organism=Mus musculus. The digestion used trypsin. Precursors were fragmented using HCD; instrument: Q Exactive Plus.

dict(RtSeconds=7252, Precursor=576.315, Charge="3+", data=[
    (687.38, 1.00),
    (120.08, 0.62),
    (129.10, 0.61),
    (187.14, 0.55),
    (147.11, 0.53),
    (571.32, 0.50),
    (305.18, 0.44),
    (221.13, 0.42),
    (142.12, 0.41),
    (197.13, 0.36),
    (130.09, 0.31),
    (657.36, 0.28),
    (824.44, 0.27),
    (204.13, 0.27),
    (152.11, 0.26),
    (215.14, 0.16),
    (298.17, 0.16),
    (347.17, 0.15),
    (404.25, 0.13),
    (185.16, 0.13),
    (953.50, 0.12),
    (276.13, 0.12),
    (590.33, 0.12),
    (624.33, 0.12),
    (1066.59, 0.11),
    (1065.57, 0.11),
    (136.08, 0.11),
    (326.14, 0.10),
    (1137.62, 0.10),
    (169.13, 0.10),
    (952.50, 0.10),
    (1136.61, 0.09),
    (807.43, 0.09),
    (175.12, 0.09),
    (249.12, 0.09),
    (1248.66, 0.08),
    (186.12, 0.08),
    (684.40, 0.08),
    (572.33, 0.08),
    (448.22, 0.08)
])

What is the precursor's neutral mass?
Take the m/z, subtract 1.00728, multiply what remains by 3, and you get 1725.923 Da.

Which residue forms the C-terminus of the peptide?
It is lysine (K).

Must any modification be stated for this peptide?
No, nothing to report.

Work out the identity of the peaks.
- y1 +K, 147.11
- y2 +G, 204.13
- y3 +T, 305.18
- y4 +V, 404.25
- y5 +W, 590.33
- y6 +P, 687.38
- y7 +H, 824.44
- y8 +Q, 952.50
- y9 +L, 1065.57
- y10 +A, 1136.61
- y14++, 807.43
- b2 +LT, 215.14
- y1-H2O, 129.10
- y1-NH3, 130.09
- y2-H2O, 186.12
- y11-NH3++, 624.33
- b2-H2O, 197.13
- b3-H2O, 298.17
- a2, 187.14
- int. TF-CO, 221.13
- int. TF, 249.12
- int. FQ, 276.13
- int. FQA, 347.17
- immonium F, 120.08
- y10 iso1, 1137.62

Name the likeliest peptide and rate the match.
LTTFQALQHPWVTGK
Estimated confidence: very strong
Next best: none close

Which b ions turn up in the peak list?
b2.

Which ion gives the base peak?
The peak at m/z 687.38 is y6: the last 6 residues (PWVTGK), charge 1+.

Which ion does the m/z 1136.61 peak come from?
The peak at m/z 1136.61 comes from y10, that is, the last 10 residues (ALQHPWVTGK), charge 1+.

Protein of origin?
Calcium/calmodulin-dependent protein kinase type IV (Camk4, P08414), residues 285 to 299.